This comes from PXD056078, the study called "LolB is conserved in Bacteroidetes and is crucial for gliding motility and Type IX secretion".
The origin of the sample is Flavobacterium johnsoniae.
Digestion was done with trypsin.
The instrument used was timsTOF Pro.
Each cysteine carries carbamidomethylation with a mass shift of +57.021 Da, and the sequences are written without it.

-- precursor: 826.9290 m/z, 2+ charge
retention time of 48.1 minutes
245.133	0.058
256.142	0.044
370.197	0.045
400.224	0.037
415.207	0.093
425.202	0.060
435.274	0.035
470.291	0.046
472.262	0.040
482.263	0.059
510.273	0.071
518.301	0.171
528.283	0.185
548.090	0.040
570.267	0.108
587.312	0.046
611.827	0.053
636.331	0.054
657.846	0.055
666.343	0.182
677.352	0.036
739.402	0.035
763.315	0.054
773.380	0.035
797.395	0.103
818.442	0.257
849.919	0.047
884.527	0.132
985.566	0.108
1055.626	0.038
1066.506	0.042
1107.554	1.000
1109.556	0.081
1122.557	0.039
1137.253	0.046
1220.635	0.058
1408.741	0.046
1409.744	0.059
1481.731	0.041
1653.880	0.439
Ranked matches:
1) MISTLPNVMQLYDK (90%)
Mods: none | Elemental formula: C73H121N17O22S2 | Cleavages seen: 6 of 13 | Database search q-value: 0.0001 | Observed mass: 1651.843 Da | Residues whose order the peaks leave open: M1-I2, S3-T4, P6-V8, Q10-L11, Y12-K14
Annotation:
245.133 b2
415.207 b4-H2O
425.202 y3
472.262 internal VMQL
528.283 b5-H2O
666.343 y5
797.395 y6
1107.554 y9
1220.635 y10
1408.741 y12
1409.744 y12 13C